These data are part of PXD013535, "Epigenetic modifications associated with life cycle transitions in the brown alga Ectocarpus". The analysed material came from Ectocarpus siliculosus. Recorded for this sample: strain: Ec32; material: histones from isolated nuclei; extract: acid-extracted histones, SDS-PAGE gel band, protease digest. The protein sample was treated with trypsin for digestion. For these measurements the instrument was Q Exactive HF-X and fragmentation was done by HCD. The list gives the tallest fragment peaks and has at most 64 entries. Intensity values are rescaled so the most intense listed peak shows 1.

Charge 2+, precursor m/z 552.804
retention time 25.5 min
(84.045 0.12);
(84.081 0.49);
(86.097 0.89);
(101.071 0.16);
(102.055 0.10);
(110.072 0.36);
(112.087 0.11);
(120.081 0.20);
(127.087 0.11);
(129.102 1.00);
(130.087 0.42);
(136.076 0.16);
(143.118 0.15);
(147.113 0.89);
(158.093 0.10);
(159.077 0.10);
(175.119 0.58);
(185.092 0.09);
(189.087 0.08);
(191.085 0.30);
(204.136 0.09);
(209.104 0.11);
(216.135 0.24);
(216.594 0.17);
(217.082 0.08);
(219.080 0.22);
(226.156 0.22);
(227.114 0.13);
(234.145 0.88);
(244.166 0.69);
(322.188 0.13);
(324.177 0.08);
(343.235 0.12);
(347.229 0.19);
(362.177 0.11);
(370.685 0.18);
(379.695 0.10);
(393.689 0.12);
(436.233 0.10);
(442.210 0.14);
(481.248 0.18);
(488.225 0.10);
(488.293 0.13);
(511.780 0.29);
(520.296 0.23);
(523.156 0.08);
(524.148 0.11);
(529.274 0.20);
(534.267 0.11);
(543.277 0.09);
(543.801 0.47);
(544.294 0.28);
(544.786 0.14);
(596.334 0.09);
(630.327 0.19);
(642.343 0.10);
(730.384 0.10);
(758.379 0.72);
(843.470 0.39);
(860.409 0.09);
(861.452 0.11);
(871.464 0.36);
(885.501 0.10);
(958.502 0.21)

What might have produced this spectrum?
1. SRDGLTQLSK [0.99]

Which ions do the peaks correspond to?
| m/z | ion |
|---|---|
| 129.102 | y1-H2O |
| 147.113 | y1 |
| 86.097 | imm L/I |
| 234.145 | y2 |
| 758.379 | b7 |
| 84.081 | imm K-NH3 |
| 543.801 | prec-H2O++ |
| 130.087 | y1-NH3 |
| 843.470 | a8 |
| 871.464 | b8 |
| 544.294 | prec-NH3++ |
| 216.135 | y2-H2O |
| 958.502 | b9 |
| 529.274 | b5 |
| 347.229 | y3 |
| 630.327 | b6 |
| 370.685 | b7-H2O++ |
| 101.071 | imm Q |
| 227.114 | b2-NH3 |
| 84.045 | imm Q-NH3 |
| 112.087 | imm R-NH3 |
| 436.233 | b8++ |
| 730.384 | a7 |
| 379.695 | b7++ |

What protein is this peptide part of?
HIT domain-containing protein (Esi_0030_0182, D8LKN0), residues 135 to 144.

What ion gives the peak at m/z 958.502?
The ion b9 accounts for m/z 958.502: the first 9 residues (SRDGLTQLS), charge 1+.

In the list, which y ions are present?
y1, y2 and y3.